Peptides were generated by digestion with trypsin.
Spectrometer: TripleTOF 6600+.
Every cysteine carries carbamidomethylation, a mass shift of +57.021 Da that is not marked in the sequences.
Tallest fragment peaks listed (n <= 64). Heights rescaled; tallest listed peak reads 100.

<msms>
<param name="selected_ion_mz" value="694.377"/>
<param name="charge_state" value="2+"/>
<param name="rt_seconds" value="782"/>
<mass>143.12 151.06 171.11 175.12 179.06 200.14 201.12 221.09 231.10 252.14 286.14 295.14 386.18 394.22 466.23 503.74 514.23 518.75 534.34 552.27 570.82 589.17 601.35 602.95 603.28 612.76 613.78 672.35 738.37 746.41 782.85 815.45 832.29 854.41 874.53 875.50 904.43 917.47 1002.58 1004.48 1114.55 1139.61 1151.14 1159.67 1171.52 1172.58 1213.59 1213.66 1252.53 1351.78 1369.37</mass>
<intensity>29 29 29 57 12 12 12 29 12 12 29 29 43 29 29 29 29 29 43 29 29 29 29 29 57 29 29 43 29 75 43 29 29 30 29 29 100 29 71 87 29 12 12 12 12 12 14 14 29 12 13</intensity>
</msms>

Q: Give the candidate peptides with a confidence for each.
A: TFHQKPDFLVR (prob. 0.99)

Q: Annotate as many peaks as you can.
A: y1 175.12, b3 386.18, b4 514.23, y4 534.34, y6 746.41, b7 854.41, y7 874.53, y8 1002.58, b9 1114.55

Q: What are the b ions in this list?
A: b3, b4, b7 and b9.